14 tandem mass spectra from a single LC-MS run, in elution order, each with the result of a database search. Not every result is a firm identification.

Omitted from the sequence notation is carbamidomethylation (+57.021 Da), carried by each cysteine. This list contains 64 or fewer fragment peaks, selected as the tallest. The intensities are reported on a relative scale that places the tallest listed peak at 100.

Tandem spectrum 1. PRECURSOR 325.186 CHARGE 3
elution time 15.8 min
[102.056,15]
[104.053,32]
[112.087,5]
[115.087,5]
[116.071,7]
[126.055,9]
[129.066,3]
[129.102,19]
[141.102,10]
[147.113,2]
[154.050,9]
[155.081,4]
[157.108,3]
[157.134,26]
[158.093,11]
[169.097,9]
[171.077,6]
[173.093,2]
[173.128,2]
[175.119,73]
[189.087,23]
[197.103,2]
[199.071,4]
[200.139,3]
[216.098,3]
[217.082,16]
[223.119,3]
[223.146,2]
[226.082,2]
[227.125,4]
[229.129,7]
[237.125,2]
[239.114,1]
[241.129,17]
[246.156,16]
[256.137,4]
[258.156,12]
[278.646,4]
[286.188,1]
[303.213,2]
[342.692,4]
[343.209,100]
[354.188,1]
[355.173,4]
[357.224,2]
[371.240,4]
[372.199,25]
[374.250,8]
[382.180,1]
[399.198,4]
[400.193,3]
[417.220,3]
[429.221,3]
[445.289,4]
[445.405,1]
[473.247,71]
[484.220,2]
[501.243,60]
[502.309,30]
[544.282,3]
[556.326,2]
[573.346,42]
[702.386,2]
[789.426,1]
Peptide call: ALSEAGAAKR (prob. 99%)
Formula: C40H72N14O14
Backbone bonds with an ion: 8 of 9
Protein match: Glucose-6-phosphate isomerase (pgi, A0A0B7H033)
Ions assigned:
102.056,immonium E
112.087,immonium R-NH3
157.108,y1-H2O
157.134,a2
158.093,y1-NH3
175.119,y1
223.146,y4++
286.188,y2-NH3
303.213,y2
342.692,y7-H2O++
357.224,y3-NH3
374.250,y3
445.289,y4
502.309,y5
556.326,y6-NH3
573.346,y6
702.386,y7
789.426,y8

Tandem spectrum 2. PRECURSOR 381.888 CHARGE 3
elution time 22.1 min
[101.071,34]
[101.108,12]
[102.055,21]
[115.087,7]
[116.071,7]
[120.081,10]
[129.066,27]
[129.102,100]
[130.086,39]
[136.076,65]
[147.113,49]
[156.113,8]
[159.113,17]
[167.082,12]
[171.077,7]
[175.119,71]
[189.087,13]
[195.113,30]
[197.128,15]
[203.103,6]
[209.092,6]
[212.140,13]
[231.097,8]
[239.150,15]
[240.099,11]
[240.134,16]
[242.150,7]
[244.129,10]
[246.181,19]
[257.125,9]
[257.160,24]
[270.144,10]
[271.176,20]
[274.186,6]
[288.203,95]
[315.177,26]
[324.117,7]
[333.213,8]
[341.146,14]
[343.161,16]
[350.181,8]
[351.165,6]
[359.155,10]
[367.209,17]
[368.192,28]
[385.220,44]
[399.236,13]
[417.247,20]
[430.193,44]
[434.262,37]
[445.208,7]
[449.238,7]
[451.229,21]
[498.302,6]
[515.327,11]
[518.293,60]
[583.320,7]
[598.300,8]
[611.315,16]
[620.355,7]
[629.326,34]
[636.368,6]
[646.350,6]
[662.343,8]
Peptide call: KQQLQTEIR (prob. 99%)
Formula: C48H86N16O16
Backbone bonds with an ion: 7 of 8
Ions assigned:
101.071,immonium Q
101.108,a1
102.055,immonium E
120.081,b2-H2O++
175.119,y1
239.150,b2-H2O
240.134,b2-NH3
257.160,b2
271.176,y2-NH3
288.203,y2
341.146,int(QTE-H2O)
359.155,int(QTE)
367.209,b3-H2O
368.192,b3-NH3
385.220,b3
399.236,y3-H2O
417.247,y3
498.302,b4
518.293,y4
629.326,y5-NH3
646.350,y5

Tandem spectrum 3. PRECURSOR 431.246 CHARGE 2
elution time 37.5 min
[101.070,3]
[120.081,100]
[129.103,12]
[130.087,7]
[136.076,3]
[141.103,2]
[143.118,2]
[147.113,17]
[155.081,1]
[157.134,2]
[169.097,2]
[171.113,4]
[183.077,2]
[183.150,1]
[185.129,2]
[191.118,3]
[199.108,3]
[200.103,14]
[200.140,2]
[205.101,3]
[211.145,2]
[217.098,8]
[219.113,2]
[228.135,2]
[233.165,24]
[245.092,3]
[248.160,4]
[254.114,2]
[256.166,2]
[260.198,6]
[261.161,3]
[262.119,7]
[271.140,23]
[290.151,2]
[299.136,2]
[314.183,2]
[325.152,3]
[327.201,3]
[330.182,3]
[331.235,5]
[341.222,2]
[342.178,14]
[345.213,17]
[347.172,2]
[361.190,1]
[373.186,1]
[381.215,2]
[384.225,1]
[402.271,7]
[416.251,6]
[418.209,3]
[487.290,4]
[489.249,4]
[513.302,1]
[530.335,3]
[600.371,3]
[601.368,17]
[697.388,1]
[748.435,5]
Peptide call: FNLAAPTK (prob. 99%)
Formula: C40H64N10O11
Backbone bonds with an ion: 6 of 7
Ions assigned:
120.081,immonium F
129.103,y1-H2O
130.087,y1-NH3
141.103,int(AP-CO)
147.113,y1
157.134,int(LA-CO)
169.097,int(AP)
171.113,int(PT-CO)
185.129,int(LA)
199.108,int(PT)
200.140,int(NL-CO)
228.135,int(NL)
245.092,b2-NH3
248.160,y2
256.166,int(LAA)
262.119,b2
327.201,y3-H2O
345.213,y3
416.251,y4
487.290,y5
600.371,y6
697.388,y7-NH3
Likely interfering peptide: LFAQAAIK [z=2] - y2 260.198, b2 261.161, y3 331.235, y4 402.271, y6 601.368, y7 748.435

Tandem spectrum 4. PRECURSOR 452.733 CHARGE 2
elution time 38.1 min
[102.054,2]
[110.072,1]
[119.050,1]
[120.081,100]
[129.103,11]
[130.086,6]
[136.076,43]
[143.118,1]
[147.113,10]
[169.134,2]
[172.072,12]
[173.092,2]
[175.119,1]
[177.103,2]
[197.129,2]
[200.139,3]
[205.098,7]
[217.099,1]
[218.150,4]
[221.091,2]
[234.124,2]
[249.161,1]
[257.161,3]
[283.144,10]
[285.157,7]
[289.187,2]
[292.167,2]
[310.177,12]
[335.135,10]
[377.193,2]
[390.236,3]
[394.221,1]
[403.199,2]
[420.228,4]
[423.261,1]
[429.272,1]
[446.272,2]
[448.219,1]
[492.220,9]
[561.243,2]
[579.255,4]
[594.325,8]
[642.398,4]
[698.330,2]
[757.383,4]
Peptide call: FYGNIYK (prob. 99%)
Formula: C45H61N9O11
Backbone bonds with an ion: 5 of 6
Protein match: Universal bacterial protein YeaZ (yeaZ, A0A0B7GSZ8)
Ions assigned:
120.081,immonium F
129.103,y1-H2O
130.086,y1-NH3
136.076,immonium Y
147.113,y1
172.072,int(GN)
221.091,int(YG)
283.144,a2
285.157,int(GNI)
292.167,y2-H2O
310.177,y2
335.135,int(YGN)
423.261,y3
448.219,int(YGNI)
594.325,y5
757.383,y6

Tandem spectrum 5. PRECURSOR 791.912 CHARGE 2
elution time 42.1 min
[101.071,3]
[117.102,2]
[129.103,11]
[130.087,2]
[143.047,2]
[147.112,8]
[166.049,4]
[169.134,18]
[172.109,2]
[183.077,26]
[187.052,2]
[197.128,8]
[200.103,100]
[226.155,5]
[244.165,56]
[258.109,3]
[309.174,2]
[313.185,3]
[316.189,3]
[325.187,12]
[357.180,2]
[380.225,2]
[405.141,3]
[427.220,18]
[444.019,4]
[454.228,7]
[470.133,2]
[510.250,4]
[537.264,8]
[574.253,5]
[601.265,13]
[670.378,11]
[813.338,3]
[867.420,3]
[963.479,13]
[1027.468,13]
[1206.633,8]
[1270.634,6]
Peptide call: AQIPVQEM[+15.9949]PTLDPK (prob. 90%)
Formula: C69H115N17O23S
Backbone bonds with an ion: 5 of 13
Protein match: NADPH-dependent glutamate synthase (sudA, A0A0B7GTF1)
Ions assigned:
101.071,immonium Q
129.103,y1-H2O
130.087,y1-NH3
147.112,y1
169.134,int(PV-CO)
172.109,a2
183.077,b2-NH3
197.128,int(PV)
200.103,b2
226.155,y2-H2O
244.165,y2
258.109,int(QE)
313.185,b3
325.187,int(PVQ)
405.141,int(QEM[+15.9949])
427.220,int(PTLD)
454.228,int(PVQE)
601.265,int(PVQEM[+15.9949])
670.378,y6
1206.633,b11-H2O
1270.634,y11

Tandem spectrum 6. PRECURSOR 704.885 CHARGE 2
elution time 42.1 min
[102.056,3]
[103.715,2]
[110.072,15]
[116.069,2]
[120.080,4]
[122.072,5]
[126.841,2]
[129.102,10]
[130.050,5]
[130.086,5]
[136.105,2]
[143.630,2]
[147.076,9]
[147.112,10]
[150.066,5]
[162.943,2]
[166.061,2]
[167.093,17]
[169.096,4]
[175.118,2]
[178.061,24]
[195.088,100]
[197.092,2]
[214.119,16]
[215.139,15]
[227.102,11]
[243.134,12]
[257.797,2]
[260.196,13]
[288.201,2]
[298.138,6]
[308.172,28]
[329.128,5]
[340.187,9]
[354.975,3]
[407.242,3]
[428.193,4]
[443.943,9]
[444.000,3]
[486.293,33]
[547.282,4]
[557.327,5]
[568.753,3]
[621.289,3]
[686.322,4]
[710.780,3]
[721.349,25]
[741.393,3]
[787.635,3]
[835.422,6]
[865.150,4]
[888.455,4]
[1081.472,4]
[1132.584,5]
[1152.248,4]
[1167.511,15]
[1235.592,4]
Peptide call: GHIVNMTVAPELK (prob. 99%)
Formula: C62H105N17O18S
Backbone bonds with an ion: 7 of 12
Ions assigned:
102.056,immonium E
110.072,immonium H
129.102,y1-H2O
130.086,y1-NH3
147.112,y1
167.093,a2
169.096,int(AP)
195.088,b2
214.119,int(VN)
215.139,int(EL-CO)
227.102,int(PE)
243.134,int(EL)
260.196,y2
298.138,int(APE)
308.172,b3
340.187,int(PEL)
407.242,b4
486.293,y4
557.327,y5
835.422,b8-NH3

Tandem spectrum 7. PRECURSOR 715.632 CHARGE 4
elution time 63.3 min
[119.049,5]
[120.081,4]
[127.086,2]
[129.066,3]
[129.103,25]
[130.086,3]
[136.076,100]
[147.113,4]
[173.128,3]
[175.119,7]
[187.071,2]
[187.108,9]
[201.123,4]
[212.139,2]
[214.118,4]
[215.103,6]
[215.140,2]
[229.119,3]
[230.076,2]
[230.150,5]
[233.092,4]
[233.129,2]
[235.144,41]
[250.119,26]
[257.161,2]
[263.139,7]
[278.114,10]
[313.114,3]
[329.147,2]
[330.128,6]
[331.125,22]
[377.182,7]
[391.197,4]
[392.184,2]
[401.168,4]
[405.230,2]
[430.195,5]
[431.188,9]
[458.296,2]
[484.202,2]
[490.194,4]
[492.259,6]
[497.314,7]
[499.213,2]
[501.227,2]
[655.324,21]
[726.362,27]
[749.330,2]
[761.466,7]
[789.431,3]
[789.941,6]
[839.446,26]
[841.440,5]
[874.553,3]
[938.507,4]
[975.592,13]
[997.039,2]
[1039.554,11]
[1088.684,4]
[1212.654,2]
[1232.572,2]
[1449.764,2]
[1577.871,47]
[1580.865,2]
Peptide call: YVNYIDVDATKPYNDITLFRPITK (prob. 90%)
Formula: C133H203N31O39
Backbone bonds with an ion: 10 of 23
Ions assigned:
120.081,immonium F
129.103,y1-H2O
130.086,y1-NH3
136.076,immonium Y
147.113,y1
187.071,int(DA)
187.108,int(DV-CO)
201.123,int(ID-CO)
214.118,int(VN)
215.103,int(DV)
215.140,int(IT)
229.119,int(ID)
230.076,int(ND)
230.150,y2-H2O
235.144,a2
250.119,int(NY-CO)
263.139,b2
278.114,int(NY)
330.128,int(DVD)
377.182,b3
391.197,int(NYI)
392.184,int(YID)
401.168,int(DVDA)
458.296,y4
490.194,int(PYND)
761.466,y6
789.431,y13++
874.553,y7
975.592,y8
997.039,y17++
1088.684,y9
1577.871,y13
Likely interfering peptide: TNDVAGDGTTTATVLAYSMVR [z=3] - y1 175.119, b3 331.125, y3 405.230, b4 430.195, y4 492.259, b5 501.227, y5 655.324, y6 726.362, y7 839.446, y8 938.507, y9 1039.554

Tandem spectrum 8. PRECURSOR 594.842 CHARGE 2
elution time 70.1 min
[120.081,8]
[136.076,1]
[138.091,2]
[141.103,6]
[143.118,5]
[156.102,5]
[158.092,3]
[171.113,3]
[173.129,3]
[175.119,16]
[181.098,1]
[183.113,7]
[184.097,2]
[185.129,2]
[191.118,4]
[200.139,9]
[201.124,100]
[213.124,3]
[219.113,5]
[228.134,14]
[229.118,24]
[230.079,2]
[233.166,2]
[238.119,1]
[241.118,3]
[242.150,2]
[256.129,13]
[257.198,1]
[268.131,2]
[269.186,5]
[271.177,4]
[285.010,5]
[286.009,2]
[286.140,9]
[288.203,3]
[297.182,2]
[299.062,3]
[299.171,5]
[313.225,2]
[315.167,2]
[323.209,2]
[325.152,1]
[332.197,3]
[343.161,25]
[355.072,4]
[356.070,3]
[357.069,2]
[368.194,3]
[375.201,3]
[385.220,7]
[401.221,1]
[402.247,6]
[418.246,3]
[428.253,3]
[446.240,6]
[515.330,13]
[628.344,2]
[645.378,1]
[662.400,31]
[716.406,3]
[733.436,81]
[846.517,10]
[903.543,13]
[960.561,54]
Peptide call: DLGGIAFINLR (prob. 99%)
Formula: C54H89N15O15
Backbone bonds with an ion: 9 of 10
Protein match: Aspartate--tRNA ligase (aspS, A0A0B7GXJ0)
Ions assigned:
120.081,immonium F
143.118,int(LG-CO)
158.092,y1-NH3
171.113,int(LG)
175.119,y1
185.129,int(IA)
191.118,int(AF-CO)
200.139,int(IN-CO)
201.124,a2
219.113,int(AF)
228.134,int(IN)
229.118,b2
242.150,int(GIA)
268.131,b3-H2O
271.177,y2-NH3
286.140,b3
288.203,y2
299.171,int(GGIA)
315.167,a4
325.152,b4-H2O
332.197,int(IAF)
343.161,b4
375.201,int(FIN)
385.220,y3-NH3
402.247,y3
446.240,int(AFIN)
515.330,y4
645.378,y5-NH3
662.400,y5
716.406,y6-NH3
733.436,y6
846.517,y7
903.543,y8
960.561,y9

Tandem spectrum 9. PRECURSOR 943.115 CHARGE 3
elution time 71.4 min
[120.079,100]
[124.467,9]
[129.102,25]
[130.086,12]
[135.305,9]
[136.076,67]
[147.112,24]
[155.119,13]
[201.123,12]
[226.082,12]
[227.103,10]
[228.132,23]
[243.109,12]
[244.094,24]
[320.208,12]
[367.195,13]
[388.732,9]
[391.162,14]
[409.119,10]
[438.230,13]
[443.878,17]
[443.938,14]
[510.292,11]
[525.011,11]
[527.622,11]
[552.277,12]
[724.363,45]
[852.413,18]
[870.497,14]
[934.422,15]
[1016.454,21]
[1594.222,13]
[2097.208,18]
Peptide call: AALNQSSIEFNELYTM[+15.9949]FQTANAGYK (prob. 90%)
Formula: C125H187N31O42S
Backbone bonds with an ion: 6 of 24
Protein match: Chemotaxis protein CheA (cheA, A0A0B7GWL2)
Ions assigned:
120.079,immonium F
129.102,y1-H2O
130.086,y1-NH3
136.076,immonium Y
147.112,y1
201.123,int(SI)
226.082,int(NE-H2O)
228.132,int(LN)
243.109,int(NQ)
244.094,int(NE)
367.195,y3
391.162,int(EFN)
438.230,y4
552.277,y5
724.363,y7
852.413,y8

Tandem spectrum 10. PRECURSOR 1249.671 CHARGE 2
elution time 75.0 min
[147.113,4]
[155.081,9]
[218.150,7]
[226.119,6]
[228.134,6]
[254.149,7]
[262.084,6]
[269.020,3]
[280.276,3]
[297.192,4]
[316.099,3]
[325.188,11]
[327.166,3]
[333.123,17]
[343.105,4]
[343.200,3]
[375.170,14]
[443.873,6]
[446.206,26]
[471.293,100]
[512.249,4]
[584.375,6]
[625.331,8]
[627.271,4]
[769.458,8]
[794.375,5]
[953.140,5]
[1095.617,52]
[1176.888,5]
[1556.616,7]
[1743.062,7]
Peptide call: INM[+15.9949]ALFEGLVAIDPQTGGAIPGVAK (prob. 90%)
Formula: C112H184N28O34S
Backbone bonds with an ion: 9 of 24
Ions assigned:
147.113,y1
155.081,int(PG)
218.150,y2
226.119,int(PQ)
228.134,b2
254.149,int(PGV)
262.084,int(NM[+15.9949])
325.188,int(PGVA)
327.166,int(PQT)
333.123,int(NM[+15.9949]A)
375.170,b3
446.206,b4
471.293,y5
512.249,int(PQTGGA)
584.375,y6
769.458,y9
1095.617,y12

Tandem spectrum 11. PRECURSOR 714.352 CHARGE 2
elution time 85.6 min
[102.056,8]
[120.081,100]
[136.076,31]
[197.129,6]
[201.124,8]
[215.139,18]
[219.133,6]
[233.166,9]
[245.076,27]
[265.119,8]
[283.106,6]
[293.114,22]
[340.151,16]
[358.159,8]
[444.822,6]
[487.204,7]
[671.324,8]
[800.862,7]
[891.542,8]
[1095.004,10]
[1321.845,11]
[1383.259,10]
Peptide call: EIDEIAVYEFLS (prob. 90%)
Formula: C66H98N12O23
Backbone bonds with an ion: 4 of 11
Protein match: FG-GAP repeat protein (FUT82_11210, A0A0B7GQC8)
Ions assigned:
102.056,a1
120.081,immonium F
136.076,immonium Y
201.124,y2-H2O
215.139,a2
219.133,y2
245.076,int(DE)
265.119,int(YE-CO)
293.114,int(YE)
340.151,b3-H2O
358.159,b3
487.204,b4
671.324,b6

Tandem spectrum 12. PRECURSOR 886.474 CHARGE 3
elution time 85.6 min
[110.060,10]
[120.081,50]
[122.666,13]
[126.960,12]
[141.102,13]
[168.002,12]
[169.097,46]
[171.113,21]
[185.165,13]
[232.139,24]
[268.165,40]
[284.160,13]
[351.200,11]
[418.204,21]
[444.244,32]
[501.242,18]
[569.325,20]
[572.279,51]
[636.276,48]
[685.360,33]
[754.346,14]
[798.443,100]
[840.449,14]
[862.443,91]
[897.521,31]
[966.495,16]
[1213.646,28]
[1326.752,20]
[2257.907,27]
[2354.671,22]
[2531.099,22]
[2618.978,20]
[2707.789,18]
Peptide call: TSLPAVWAGGDIVLGASTVILAM[+15.9949]GEGR (prob. 60%)
Ions assigned:
232.139,y2
268.165,int(PAV)
284.160,b3-H2O
418.204,y4
501.242,y5-CH4SO
569.325,b6
572.279,y6-CH4SO
636.276,y6
685.360,y7-CH4SO
798.443,y8-CH4SO
862.443,y8
1213.646,y13-CH4SO

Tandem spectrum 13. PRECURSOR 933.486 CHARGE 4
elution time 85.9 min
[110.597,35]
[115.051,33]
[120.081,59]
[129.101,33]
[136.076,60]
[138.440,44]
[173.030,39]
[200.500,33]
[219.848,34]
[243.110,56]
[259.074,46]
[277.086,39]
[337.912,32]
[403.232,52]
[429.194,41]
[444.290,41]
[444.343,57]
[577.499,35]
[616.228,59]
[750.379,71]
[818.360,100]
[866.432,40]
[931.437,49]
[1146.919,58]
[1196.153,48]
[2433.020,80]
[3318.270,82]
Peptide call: EM[+15.9949]LEDIAILTGGQVVAEELGIKLENADISM[+15.9949]LGQAK (prob. 60%)
Ions assigned:
129.101,y1-H2O
243.110,int(GGQ)
259.074,b2-H2O
277.086,b2
403.232,y4
616.228,b5-H2O
750.379,y7
818.360,b7
931.437,b8

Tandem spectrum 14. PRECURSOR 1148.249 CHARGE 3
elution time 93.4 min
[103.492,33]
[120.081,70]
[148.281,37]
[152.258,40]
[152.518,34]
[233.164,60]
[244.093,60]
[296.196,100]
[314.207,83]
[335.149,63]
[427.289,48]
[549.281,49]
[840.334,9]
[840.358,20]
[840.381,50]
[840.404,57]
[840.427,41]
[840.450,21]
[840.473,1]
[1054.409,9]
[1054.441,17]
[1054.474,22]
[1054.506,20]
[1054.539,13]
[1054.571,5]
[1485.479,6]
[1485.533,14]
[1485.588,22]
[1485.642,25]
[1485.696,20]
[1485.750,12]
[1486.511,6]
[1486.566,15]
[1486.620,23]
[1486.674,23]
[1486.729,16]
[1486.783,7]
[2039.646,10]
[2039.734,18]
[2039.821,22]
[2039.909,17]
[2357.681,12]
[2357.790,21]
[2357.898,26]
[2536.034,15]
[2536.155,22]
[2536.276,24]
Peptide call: LSLLLNDPSFLNELFIQTSNEDVYQTLCR (prob. 90%)
Formula: C153H240N38O50S
Backbone bonds with an ion: 7 of 28
Protein match: PTS sugar transporter subunit IIA (fruA, A0A0B7GQS5)
Ions assigned:
120.081,immonium F
296.196,b3-H2O
314.207,b3
335.149,y2
427.289,b4
549.281,y4
840.404,y6
1054.506,y8
1485.642,y12

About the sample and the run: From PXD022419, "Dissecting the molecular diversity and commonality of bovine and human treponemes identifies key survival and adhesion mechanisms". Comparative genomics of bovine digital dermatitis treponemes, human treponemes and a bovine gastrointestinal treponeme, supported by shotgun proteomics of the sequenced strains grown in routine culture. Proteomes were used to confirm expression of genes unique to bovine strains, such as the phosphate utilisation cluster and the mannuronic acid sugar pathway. Sample details: material: cell pellet. The protein sample was treated with trypsin for digestion. Acquisition instrument: Q Exactive.